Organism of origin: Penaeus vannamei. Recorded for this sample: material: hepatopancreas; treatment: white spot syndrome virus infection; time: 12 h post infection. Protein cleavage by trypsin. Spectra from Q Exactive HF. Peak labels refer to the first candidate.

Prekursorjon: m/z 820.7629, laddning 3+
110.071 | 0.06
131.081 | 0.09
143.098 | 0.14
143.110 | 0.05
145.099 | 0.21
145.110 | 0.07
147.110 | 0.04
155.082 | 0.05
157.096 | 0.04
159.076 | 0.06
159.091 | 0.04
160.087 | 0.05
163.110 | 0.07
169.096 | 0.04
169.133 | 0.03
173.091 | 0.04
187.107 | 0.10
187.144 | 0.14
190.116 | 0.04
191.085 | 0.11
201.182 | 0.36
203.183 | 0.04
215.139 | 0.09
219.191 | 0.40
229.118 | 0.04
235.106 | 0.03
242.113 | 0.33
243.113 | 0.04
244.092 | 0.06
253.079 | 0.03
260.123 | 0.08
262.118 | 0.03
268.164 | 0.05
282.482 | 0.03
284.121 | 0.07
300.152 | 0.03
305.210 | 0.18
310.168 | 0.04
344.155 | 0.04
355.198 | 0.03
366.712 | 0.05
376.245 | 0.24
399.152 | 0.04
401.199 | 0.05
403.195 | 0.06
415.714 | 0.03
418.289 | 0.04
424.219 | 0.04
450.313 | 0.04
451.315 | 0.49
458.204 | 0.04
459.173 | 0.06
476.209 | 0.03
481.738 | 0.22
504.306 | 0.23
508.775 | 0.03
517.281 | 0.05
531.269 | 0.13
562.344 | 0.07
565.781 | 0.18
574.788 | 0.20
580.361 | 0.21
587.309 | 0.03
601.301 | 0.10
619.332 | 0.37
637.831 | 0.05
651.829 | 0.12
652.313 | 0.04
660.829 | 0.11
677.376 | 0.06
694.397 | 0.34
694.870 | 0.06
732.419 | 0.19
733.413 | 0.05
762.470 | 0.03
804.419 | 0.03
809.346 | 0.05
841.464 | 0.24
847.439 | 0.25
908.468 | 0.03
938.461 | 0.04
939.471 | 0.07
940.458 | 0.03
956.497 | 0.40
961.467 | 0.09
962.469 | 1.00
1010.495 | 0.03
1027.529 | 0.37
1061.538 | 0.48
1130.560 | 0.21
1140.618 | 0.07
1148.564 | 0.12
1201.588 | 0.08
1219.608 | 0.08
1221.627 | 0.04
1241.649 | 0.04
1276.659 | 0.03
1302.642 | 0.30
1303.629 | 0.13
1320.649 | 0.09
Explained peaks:
* 451.315 = y1 +K[+304.2054]
* 580.361 = y2 +E
* 694.397 = y3 +N
* 841.464 = y4 +F
* 956.497 = y5 +D
* 1027.529 = y6 +A
* 1140.618 = y7 +L
* 1241.649 = y8 +T
* 376.245 = b1 +[+304.2054]-A
* 504.306 = b2 +Q
* 619.332 = b3 +D
* 732.419 = b4 +L
* 847.439 = b5 +D
* 962.469 = b6 +D
* 1061.538 = b7 +V
* 1148.564 = b8 +S
* 1219.608 = b9 +A
* 1320.649 = b10 +T
* 562.344 = y2-18
* 677.376 = y3-17
* 939.471 = y5-17
* 1010.495 = y6-17
* 1130.560 = b8-18
* 1201.588 = b9-18
* 1302.642 = b10-18
* 1303.629 = b10-17
* 131.081 = int. SA-28
* 155.082 = int. AT-18
* 159.076 = int. SA
* 169.096 = int. VS-18
* 173.091 = int. AT
* 187.107 = int. VS
* 187.144 = int. TL-28
* 215.139 = int. TL
* 229.118 = int. DL
* 242.113 = int. SAT-18
* 244.092 = int. QD
* 260.123 = int. SAT
* 262.118 = int. FN
* 300.152 = int. LAD
* 401.199 = int. TLAD
* 459.173 = int. DLDD
* 305.210 = whole tag
Best hit: [+304.2054]-AQDLDDVSATLADFNEK[+304.2054] (0.99)
Precursor mass error: +1.1 ppm; Cleavages seen: 16 of 16; Protein match: Dystonin (C7M84_001424, A0A423TTR8); Protein positions: 1673-1689; Precursor neutral mass: 2459.267 Da; Residues whose order the peaks leave open: none